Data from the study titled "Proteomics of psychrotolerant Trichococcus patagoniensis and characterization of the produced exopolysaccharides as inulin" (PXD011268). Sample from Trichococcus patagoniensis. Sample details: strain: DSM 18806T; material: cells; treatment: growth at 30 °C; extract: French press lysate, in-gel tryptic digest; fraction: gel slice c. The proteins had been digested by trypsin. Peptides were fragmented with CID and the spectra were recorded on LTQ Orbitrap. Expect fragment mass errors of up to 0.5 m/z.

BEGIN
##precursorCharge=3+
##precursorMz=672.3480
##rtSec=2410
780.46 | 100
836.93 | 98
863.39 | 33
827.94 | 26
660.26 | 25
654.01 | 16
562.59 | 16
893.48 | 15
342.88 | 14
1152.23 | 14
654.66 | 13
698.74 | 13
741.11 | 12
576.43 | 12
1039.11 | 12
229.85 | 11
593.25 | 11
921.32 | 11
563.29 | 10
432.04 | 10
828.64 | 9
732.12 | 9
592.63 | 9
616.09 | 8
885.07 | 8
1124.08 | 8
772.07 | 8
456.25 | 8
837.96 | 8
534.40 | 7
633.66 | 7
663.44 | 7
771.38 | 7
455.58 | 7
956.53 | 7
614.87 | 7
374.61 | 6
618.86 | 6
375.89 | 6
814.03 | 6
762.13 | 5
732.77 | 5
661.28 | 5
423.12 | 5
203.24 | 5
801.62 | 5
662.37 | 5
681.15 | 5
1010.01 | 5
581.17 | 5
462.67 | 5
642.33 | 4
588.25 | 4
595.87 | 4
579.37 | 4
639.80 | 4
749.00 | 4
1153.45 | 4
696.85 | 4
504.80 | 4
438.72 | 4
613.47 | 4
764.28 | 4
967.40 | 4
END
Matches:
1. DNIIYIVHAINSGAC(cam)QAR (confidence 0.99)
Mods: carbamidomethylation on C15
Elemental formula: C86H139N27O27S
Cleavages seen: 11 of 17
Identified fragments:
mz,ion
229.85,b(2)
342.88,b(3)
432.04,y(8) 2+
576.43,b(10) 2+
593.25,y(11) 2+
642.33,y(12) 2+
698.74,y(13) 2+
741.11,b(14) 2+
749.00,y(7)
780.46,y(14) 2+
827.94,y(15)-H2O 2+
836.93,y(15) 2+
863.39,y(8)
885.07,b(16) 2+ or y(16)-NH3 2+
893.48,y(16) 2+
921.32,b(17) 2+
1039.11,b(9)
1152.23,b(10)